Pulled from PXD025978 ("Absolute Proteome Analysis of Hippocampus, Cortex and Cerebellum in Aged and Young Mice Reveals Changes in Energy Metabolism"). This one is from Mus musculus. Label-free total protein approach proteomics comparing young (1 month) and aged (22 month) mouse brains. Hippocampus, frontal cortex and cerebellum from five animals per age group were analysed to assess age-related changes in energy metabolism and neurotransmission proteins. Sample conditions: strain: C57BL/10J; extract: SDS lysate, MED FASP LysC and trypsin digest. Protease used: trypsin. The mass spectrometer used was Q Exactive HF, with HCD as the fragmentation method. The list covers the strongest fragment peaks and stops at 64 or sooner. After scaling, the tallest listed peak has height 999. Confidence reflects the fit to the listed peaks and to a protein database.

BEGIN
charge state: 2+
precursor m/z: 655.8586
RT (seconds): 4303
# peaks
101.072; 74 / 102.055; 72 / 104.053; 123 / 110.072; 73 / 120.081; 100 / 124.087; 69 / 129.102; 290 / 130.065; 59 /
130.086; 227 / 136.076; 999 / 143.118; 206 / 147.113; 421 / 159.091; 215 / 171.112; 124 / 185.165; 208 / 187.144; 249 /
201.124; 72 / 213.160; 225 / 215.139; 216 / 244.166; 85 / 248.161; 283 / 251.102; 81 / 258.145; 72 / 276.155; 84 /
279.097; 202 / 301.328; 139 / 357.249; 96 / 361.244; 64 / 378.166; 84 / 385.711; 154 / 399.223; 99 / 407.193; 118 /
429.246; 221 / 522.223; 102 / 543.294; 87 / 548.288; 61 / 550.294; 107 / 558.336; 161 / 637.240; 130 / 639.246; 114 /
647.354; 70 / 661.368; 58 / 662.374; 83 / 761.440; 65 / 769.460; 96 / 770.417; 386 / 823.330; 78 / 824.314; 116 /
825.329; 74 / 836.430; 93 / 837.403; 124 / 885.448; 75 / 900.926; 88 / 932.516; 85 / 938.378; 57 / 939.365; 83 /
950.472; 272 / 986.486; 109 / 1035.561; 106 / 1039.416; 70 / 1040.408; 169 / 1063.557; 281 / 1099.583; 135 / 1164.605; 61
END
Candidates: {"GAEFREFLLTK": "good"}
PTMs: none; Theoretical neutral mass: 1309.7030 Da; Error: -0.3 ppm; Intensity explained: 24%; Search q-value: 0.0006; Protein: Rap1 GTPase-activating protein 2 (Rap1gap2, Q5SVL6); Position in protein: 406-416; Organism: Mus musculus; Precursor neutral mass: 1309.703 Da; Order not shown by the fragments: G1-L8
Assigned peaks: [(147.113, "y1"), (248.161, "y2"), (361.244, "y3"), (950.472, "b8"), (1063.557, "b9"), (1164.605, "b10"), (129.102, "y1-H2O"), (130.086, "y1-NH3"), (101.072, "a2"), (1035.561, "a9"), (102.055, "immonium E"), (120.081, "immonium F")]
Probably mixed in: YDVYLINPQGK (2+), giving b2 279.097, b3 378.166, y4 429.246, y7 769.460, y8 932.516